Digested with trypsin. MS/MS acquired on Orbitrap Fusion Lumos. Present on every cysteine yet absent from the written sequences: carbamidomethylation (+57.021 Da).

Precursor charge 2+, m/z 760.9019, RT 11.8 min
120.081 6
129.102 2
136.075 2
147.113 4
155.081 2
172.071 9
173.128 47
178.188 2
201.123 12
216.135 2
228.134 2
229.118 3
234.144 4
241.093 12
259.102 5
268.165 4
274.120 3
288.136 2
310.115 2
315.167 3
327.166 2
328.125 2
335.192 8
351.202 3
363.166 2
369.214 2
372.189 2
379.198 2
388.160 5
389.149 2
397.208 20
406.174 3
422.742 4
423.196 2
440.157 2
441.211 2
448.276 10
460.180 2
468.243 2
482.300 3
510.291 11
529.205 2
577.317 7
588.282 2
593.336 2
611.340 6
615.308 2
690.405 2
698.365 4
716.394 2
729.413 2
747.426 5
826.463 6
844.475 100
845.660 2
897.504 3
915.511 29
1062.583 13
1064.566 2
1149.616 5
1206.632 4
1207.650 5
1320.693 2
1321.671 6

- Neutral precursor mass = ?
  Multiplying (m/z − 1.00728) by 2 gives a neutral mass of 1519.789 Da.

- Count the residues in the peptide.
  Length: 15 residues.

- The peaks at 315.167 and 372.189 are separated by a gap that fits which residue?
  Gap 57.022: glycine (G), residue mass 57.021.

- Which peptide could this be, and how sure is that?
  SINGSFAPGLEITSK
Match confidence: confident, 99%

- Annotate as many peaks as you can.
  120.081 imm(F); 129.102 y1-H2O; 147.113 y1; 155.081 internal PG; 172.071 internal NG; 173.128 a2; 201.123 b2; 216.135 y2-H2O; 228.134 internal IN; 234.144 y2; 241.093 internal NGS-H2O; 259.102 internal NGS; 268.165 internal PGL; 315.167 b3; 335.192 y3; 363.166 internal GSFA; 372.189 b4; 397.208 internal PGLE; 406.174 internal NGSF; 422.742 y8++; 441.211 b5-H2O; 448.276 y4; 510.291 internal PGLEI; 577.317 y5; 588.282 b6-H2O; 611.340 internal PGLEIT; 690.405 y6; 729.413 y7-H2O; 747.426 y7; 826.463 y8-H2O; 844.475 y8; 897.504 y9-H2O; 915.511 y9; 1062.583 y10; 1149.616 y11; 1206.632 y12; 1320.693 y13

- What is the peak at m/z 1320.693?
  For m/z 1320.693, the assignment is y13: the last 13 residues (NGSFAPGLEITSK), charge 1+.

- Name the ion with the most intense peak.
  The peak at m/z 844.475 comes from y8, that is, the last 8 residues (PGLEITSK), charge 1+.

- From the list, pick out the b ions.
  b2, b3 and b4.